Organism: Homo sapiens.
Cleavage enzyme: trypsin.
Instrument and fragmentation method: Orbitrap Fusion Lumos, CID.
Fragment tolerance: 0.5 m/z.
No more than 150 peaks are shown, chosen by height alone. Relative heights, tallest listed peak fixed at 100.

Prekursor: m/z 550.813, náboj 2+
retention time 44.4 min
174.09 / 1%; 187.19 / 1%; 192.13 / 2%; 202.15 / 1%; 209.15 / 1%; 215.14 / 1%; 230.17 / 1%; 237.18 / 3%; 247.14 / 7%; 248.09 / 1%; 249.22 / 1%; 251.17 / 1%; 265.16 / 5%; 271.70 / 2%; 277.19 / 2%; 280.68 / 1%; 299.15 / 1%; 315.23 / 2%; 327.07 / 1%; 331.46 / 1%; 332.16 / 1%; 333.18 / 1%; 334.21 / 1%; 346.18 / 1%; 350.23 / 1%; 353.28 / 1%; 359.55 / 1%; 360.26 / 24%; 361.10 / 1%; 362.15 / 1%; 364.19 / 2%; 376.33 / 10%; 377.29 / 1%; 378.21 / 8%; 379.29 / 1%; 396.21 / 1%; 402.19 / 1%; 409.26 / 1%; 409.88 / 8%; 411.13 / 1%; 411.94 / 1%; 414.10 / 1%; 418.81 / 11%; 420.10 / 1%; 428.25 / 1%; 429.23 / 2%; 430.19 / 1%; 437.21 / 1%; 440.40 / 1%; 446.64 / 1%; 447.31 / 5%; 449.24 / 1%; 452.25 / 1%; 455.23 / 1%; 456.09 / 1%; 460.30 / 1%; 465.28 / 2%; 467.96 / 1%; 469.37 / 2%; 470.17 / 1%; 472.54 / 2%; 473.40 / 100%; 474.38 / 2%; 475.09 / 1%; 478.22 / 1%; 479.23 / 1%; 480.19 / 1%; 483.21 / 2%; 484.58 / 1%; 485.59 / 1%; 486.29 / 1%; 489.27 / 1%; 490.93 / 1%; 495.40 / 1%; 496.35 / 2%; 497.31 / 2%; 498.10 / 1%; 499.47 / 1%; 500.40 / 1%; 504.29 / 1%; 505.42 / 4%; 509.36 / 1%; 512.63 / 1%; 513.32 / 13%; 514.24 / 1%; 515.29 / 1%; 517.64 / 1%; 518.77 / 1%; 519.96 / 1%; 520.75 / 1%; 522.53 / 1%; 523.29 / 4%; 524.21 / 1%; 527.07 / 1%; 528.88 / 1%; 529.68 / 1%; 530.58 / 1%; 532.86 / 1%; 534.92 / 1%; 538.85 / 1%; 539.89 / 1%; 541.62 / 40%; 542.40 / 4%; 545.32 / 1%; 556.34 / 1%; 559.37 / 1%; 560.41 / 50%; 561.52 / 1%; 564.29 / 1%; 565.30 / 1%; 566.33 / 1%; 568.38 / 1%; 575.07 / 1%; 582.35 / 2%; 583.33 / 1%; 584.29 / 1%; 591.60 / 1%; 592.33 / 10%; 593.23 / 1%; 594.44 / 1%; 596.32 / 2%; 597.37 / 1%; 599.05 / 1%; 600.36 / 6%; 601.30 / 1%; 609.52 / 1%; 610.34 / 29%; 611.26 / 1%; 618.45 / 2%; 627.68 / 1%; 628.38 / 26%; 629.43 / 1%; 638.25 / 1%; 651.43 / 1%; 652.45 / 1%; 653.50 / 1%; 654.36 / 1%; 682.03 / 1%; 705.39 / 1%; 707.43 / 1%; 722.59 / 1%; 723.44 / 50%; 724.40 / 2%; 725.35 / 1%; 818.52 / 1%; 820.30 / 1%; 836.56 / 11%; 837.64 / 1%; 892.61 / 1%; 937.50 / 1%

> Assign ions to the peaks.
| m/z | ion |
|---|---|
| 376.33 | y1 |
| 473.40 | y2 |
| 560.41 | y3 |
| 723.44 | y4 |
| 836.56 | y5 |
| 418.81 | y5++ |
| 265.16 | b2 |
| 378.21 | b3 |
| 628.38 | b5 |
| 409.88 | y5-H2O++ |
| 247.14 | b2-H2O |
| 360.26 | b3-H2O |
| 523.29 | b4-H2O |
| 610.34 | b5-H2O |
| 237.18 | a2 |
| 513.32 | a4 |
| 600.36 | a5 |
| 541.62 | precursor-H2O++ |
| 361.10 | b3-H2O iso1 |
| 377.29 | y1 iso1 |
| 379.29 | b3 iso1 |
| 474.38 | y2 iso1 |
| 524.21 | b4-H2O iso1 |
| 561.52 | y3 iso1 |
| 611.26 | b5-H2O iso1 |
| 629.43 | b5 iso1 |
| 724.40 | y4 iso1 |
| 837.64 | y5 iso1 |

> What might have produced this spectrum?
{"YTIYSPK[TMT6plex]": "very strong, 99%"}

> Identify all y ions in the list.
y1, y2, y3, y4 and y5.

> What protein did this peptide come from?
Leucine--tRNA ligase, cytoplasmic (LARS1, Q9P2J5), residues 237 to 243.